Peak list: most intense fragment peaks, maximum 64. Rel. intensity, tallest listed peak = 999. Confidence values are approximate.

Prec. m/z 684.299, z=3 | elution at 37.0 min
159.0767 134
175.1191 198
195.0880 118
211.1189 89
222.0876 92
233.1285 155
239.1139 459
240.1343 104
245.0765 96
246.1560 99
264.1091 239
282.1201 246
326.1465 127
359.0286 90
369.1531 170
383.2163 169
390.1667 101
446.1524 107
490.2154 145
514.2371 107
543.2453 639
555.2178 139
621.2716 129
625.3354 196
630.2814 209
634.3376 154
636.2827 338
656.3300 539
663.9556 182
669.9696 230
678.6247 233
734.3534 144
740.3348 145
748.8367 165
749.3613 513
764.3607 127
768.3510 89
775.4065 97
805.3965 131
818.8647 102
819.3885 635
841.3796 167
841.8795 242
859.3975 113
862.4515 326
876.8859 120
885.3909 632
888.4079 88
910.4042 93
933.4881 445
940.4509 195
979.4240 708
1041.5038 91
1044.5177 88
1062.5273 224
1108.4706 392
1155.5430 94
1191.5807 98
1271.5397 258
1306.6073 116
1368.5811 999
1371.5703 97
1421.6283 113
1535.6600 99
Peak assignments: 175.1191 -> y1+ +R, 246.1560 -> y2+ +A, 383.2163 -> y3+ +H, 543.2453 -> y4+ +C(+57.02), 656.3300 -> y5+ +I, 819.3885 -> y6+ +Y, 979.4240 -> y7+ +C(+57.02), 490.2154 -> y7++, 1108.4706 -> y8+ +E, 1271.5397 -> y9+ +Y, 1368.5811 -> y10+ +P, 748.8367 -> y11++ +K, 841.8795 -> y13++ +GE, 885.3909 -> y14++ +S, 636.2827 -> y15+++ +H, 282.1201 -> b2+ +(+43.01)-TH, 369.1531 -> b3+ +S, 555.2178 -> b5+ +GE, 740.3348 -> y11-NH3++, 876.8859 -> y14-NH3++, 264.1091 -> b2-H2O+, 678.6247 -> p-NH3+++, 390.1667 -> internal PYE
Match: (+43.01)-THSGEKPYEC(+57.02)YIC(+57.02)HAR, almost certain
PTMs: carbamylation on the N-terminus, carbamidomethylation on C10 and carbamidomethylation on C13; Elemental formula: C86H127N27O28S2; Matched intensity: 54%; Bond coverage: 14 of 15; Protein: Transcriptional repressor CTCF (CTCF, P49711)

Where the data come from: The analysed material came from Homo sapiens. Conditions of this sample: strain: U2OS; treatment: untreated; time: 0 h; extract: His10-SUMO-2 conjugate purification (denaturing). Protein digestion was performed with trypsin. Precursor fragmentation: HCD.